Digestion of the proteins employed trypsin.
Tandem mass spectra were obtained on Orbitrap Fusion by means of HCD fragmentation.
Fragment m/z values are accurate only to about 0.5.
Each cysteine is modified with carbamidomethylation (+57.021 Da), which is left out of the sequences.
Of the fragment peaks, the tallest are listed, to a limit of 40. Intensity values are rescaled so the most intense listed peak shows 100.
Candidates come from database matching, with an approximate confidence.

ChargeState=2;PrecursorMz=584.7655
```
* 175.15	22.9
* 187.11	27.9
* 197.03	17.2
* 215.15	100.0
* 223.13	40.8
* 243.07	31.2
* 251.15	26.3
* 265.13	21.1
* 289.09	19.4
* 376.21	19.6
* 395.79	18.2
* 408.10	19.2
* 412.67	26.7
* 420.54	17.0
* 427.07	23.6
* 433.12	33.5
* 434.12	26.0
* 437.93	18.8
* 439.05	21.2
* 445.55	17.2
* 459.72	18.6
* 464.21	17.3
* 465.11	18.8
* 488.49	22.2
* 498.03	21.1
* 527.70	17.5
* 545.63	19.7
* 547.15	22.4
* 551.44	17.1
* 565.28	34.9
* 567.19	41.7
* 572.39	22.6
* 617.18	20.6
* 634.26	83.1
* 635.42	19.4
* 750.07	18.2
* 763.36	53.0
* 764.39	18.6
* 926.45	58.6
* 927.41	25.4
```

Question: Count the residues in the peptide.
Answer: The peptide is 10 residues long.

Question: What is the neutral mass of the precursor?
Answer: Subtract 1.00728 from the m/z and multiply the result by 2: 1167.516 Da.

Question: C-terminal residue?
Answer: R, that is, arginine.

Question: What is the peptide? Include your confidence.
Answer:
#1 ELYESNGSNR | 0.99

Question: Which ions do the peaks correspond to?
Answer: 175.15 -> y1; 215.15 -> a2; 243.07 -> b2; 289.09 -> y2; 376.21 -> y3; 433.12 -> y4; 547.15 -> y5; 634.26 -> y6; 635.42 -> y6 M+1; 763.36 -> y7; 764.39 -> y7 M+1; 926.45 -> y8; 927.41 -> y8 M+1

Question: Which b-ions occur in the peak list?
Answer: b2.